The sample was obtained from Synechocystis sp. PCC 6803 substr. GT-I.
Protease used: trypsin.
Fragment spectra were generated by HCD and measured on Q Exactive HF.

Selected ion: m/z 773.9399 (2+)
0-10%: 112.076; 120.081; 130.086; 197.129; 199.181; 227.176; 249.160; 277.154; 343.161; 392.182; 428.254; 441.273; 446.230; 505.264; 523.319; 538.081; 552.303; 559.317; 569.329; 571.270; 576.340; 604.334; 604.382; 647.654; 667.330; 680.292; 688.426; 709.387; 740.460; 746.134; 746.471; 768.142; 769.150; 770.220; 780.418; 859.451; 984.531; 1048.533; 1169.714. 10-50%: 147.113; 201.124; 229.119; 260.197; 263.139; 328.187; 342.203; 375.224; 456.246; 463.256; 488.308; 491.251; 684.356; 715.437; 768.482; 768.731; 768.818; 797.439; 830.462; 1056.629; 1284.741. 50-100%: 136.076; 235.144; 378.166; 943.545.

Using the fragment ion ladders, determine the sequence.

Charge 2+ and m/z 773.9399 put the neutral mass of the precursor at 1545.865 Da.

y ions in order from the C-terminus, measured from water plus a proton (19.018):
y1 147.113: +128.095 = K
y2 260.197: +113.084 = L/I
y3 375.224: +115.027 = D
y4 488.308: +113.084 = L/I
y6 715.437: +227.129 = a gap consistent with A + R, or L/I + N, or Q + V
y7 830.462: +115.025 = D
y8 943.545: +113.083 = L/I
y9 1056.629: +113.084 = L/I
y10 1169.714: +113.085 = L/I
y11 1284.741: +115.027 = D
Remaining mass between the last y ion and MH+: 262.13 = a gap consistent with V + Y

From the N-terminus, the b series, with one proton (1.007) as its origin:
b2 263.139: +262.132 = a gap consistent with V + Y
b3 378.166: +115.027 = D
b4 491.251: +113.085 = L/I
b5 604.334: +113.083 = L/I

Result: [262.132]DLLLD[227.129]LDLK, incomplete where a mass is shown. Each L may be isoleucine.

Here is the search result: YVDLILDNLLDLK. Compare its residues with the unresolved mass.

YV weighs 262.132, for the gap of 262.132.
NL weighs 227.127, for the gap of 227.129.
Total: 1545.865 Da calculated, 1545.865 Da from the precursor.

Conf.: secure
Ions assigned:
y_1-NH3 130.086
immonium Y 136.076
y_1 147.113
int LI-CO 199.181
int DL-CO 201.124
int LI 227.176
int DL 229.119
a_2 235.144
y_2 260.197
b_2 263.139
int VDL 328.187
int DLI 342.203
int LDN 343.161
y_3 375.224
b_3 378.166
int VDLI 441.273
int ILDN 456.246
a_4 463.256
y_4 488.308
b_4 491.251
a_5 576.340
b_5 604.334
y_6 715.437
y_7 830.462
y_8 943.545
y_9 1056.629
y_10 1169.714
y_11 1284.741